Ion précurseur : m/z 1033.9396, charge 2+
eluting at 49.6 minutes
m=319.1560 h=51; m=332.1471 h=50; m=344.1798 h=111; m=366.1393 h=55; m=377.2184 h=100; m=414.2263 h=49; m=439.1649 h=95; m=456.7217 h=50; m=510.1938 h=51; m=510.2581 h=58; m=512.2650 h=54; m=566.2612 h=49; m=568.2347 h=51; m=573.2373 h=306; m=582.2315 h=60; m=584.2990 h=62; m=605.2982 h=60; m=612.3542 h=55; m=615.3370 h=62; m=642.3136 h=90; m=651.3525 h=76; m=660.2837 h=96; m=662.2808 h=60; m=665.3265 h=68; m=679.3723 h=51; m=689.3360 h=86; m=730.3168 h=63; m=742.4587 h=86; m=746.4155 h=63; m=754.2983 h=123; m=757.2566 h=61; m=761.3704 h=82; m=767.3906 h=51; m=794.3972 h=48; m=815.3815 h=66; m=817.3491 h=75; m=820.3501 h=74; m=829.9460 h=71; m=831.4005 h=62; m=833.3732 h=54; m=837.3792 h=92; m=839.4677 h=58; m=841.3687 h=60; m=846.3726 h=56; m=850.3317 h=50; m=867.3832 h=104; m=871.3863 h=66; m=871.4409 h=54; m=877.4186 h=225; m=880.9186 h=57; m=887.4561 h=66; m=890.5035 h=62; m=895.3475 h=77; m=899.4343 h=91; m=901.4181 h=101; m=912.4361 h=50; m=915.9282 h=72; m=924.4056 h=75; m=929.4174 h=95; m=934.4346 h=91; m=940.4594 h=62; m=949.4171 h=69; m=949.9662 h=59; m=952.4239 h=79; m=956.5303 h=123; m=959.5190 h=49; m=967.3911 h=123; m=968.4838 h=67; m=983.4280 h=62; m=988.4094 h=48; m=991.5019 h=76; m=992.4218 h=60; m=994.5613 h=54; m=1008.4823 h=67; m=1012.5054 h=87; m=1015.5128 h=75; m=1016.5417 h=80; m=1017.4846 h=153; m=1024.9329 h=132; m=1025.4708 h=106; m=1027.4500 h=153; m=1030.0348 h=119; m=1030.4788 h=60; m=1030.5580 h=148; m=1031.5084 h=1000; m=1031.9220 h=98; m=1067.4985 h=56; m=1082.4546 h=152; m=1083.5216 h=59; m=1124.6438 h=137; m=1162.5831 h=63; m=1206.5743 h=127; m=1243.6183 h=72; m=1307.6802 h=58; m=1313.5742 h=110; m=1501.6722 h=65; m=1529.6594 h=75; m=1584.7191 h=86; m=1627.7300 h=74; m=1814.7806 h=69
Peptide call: HDGEVTDLSMC[+57.0215]QWMTTR
Confidence: 90%
Precursor mass error: -0.5 ppm | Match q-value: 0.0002 | Measured neutral mass: 2065.865 Da
Explained peaks:
1024.9329  precursor-H2O++
754.2983  b7
1313.5742  y10
867.3832  b8
377.2184  y3
439.1649  b4
1529.6594  y12
1814.7806  y15

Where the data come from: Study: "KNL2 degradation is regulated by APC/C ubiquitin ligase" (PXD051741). The specimen is from Arabidopsis thaliana. Recorded for this sample: extract: IgG bead affinity purification, in-gel tryptic digest. Peptides were generated by digestion with trypsin. The mass spectrometer used for acquisition was maXis.